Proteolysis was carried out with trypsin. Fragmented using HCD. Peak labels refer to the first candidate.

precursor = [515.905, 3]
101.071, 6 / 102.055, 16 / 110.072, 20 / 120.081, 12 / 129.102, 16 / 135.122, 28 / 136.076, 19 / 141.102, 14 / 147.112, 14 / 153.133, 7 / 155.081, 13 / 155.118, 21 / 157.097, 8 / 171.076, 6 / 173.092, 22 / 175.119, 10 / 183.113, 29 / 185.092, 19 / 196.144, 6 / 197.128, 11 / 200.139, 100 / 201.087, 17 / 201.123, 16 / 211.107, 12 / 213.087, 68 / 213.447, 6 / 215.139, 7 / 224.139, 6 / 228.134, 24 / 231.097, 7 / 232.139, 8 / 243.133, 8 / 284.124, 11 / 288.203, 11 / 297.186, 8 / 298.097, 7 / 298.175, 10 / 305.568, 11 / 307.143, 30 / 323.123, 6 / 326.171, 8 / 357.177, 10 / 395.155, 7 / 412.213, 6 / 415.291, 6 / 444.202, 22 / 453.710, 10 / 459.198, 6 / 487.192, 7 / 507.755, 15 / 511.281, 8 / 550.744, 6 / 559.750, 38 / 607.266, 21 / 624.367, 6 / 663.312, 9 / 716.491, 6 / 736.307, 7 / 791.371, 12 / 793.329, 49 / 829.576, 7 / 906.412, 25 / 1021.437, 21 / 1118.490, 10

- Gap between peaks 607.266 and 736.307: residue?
  The gap is 129.041, which matches glutamate (E), residue mass 129.043.

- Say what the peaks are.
  - y1, 147.112
- y2, 307.143
- y3, 444.202
- y4, 607.266
- y5, 736.307
- y6, 793.329
- y7, 906.412
- y7^2, 453.710
- y8, 1021.437
- y9, 1118.490
- y9^2, 559.750
- b2, 228.134
- b3, 357.177
- y1-H2O, 129.102
- y9-H2O^2, 550.744
- b2-NH3, 211.107
- a2, 200.139
- internal EA-CO, 173.092
- internal PD-CO, 185.092
- internal EA, 201.087
- internal PD, 213.087
- internal LE-CO, 215.139
- internal LE, 243.133
- internal APD, 284.124
- internal HC(+57.02), 298.097
- internal PDI, 326.171
- internal GEYH, 487.192
- E immonium, 102.055
- H immonium, 110.072
- Y immonium, 136.076

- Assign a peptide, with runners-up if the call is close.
    NLEAPDIGEYHC(+57.02)K, probability 0.99